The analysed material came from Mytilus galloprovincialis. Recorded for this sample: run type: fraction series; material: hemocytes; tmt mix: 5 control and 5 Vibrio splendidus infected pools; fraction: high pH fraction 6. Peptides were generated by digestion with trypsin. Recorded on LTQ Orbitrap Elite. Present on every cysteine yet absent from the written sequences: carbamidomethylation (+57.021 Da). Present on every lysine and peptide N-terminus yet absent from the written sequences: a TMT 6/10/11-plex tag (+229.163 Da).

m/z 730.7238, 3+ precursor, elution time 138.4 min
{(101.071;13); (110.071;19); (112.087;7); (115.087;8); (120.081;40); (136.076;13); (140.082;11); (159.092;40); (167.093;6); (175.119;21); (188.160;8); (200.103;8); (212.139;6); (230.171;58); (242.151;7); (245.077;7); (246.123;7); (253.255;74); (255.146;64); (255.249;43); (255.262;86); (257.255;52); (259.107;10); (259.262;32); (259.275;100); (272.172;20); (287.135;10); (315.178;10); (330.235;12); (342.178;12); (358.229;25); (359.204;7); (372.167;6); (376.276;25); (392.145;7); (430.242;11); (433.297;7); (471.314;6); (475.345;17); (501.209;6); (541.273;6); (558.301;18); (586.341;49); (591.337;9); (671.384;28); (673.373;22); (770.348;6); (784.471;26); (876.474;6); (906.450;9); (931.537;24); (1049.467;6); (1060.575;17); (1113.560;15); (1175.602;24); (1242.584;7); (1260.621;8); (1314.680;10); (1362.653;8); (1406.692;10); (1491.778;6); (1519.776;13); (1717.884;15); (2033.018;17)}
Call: QLDSWRDEFLIQASPR [0.99]
Modifications: only the fixed ones | Calculated monoisotopic mass: 2189.1432 Da | Precursor mass error: +2.9 ppm | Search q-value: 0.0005 | From protein: Ras-related protein Rab-7A (MGAL_10B050354, A0A8B6GX49) | Position in protein: 98-113 | Species: Mytilus galloprovincialis | Neutral mass: 2189.150 Da
Annotated peaks:
101.071 imm(Q)
112.087 imm(R-NH3)
120.081 imm(F)
159.092 imm(W)
175.119 y1
200.103 int QA
230.171 whole tag
242.151 int IQ
245.077 int DE
255.146 y2-NH3
272.172 y2
287.135 int QAS
330.235 a1
342.178 y3-NH3
358.229 b1
359.204 y3
392.145 int DEF
430.242 y4
471.314 b2
541.273 y5-NH3
558.301 y5
586.341 b3
671.384 y6
673.373 b4
784.471 y7
931.537 y8
1060.575 y9
1113.560 b7-NH3
1175.602 y10
1314.680 y11-NH3
1406.692 b9
1491.778 a10
1519.776 b10